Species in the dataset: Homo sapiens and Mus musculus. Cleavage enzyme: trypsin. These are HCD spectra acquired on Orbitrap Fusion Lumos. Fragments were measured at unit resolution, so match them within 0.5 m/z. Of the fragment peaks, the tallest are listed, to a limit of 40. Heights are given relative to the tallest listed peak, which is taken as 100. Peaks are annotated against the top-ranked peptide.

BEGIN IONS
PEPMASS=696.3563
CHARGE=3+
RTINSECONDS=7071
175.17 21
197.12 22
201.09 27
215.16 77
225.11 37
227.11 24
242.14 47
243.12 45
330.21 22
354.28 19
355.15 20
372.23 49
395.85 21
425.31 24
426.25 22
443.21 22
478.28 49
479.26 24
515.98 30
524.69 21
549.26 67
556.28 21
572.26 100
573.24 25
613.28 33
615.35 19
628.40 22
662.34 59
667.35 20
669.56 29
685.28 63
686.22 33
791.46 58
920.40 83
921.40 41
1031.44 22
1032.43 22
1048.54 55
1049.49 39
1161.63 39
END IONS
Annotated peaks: 175.17 (y1+) | 478.28 (y4+) | 549.26 (y5+) | 662.34 (y6+) | 791.46 (y7+) | 920.40 (y8+) | 1048.54 (y9+) | 524.69 (y9++) | 1161.63 (y10+) | 372.23 (b3+) | 443.21 (b4+) | 572.26 (b5+) | 685.28 (b6+) | 1031.44 (y9-NH3+) | 515.98 (y9-H2O++) | 225.11 (b2-H2O+) | 354.28 (b3-H2O+) | 425.31 (b4-H2O+) | 667.35 (b6-H2O+) | 215.16 (a2+) | 573.24 (b5+ 13C) | 686.22 (b6+ 13C) | 921.40 (y8+ 13C) | 1049.49 (y9+ 13C)
Best candidate: [Acetyl]-SLEAEILQLQEELASSER - favoured, 80%
Measured neutral mass: 2086.047 Da